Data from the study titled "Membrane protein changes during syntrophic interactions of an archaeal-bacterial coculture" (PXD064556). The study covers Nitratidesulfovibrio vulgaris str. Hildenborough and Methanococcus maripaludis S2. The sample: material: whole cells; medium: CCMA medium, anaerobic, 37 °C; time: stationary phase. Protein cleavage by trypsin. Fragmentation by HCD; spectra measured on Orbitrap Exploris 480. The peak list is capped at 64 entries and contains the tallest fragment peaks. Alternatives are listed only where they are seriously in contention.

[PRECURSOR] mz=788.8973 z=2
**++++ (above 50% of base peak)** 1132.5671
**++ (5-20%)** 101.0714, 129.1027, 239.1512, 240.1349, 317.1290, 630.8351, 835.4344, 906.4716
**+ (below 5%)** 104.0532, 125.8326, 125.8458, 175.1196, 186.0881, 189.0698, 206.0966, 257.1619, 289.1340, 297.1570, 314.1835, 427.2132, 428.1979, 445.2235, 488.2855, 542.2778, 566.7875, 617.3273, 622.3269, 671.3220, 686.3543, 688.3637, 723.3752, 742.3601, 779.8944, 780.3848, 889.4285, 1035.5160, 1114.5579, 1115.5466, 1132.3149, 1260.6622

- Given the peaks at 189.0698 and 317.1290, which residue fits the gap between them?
  Gap of 128.0592 observed, consistent with residue mass 128.0586 for glutamine (Q).

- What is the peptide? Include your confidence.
  MGQKPEAFAEALER 99%

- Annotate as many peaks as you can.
  101.07 (immonium Q); 104.05 (immonium M); 175.12 (y1); 186.09 (GQ internal); 189.07 (b2); 257.16 (QK internal); 289.13 (a3); 314.18 (GQK internal); 317.13 (b3); 427.21 (b4-H2O); 428.20 (b4-NH3); 445.22 (b4); 488.29 (y4); 542.28 (b5); 566.79 (y10++); 617.33 (y5); 622.33 (y11-NH3++); 630.84 (y11++); 671.32 (b6); 686.35 (y12-NH3++); 688.36 (y6); 723.38 (y13++); 742.36 (b7); 779.89 (prec-H2O++); 780.38 (prec-NH3++); 835.43 (y7); 889.43 (b8); 906.47 (y8); 1035.52 (y9); 1114.56 (y10-H2O); 1115.55 (y10-NH3); 1132.57 (y10); 1260.66 (y11)

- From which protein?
  Chaperone protein ClpB (clpB, Q72AW6, Nitratidesulfovibrio vulgaris), residues 53 to 66.

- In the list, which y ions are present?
  y1, y4, y5, y6, y7, y8, y9, y10, y11 and y13.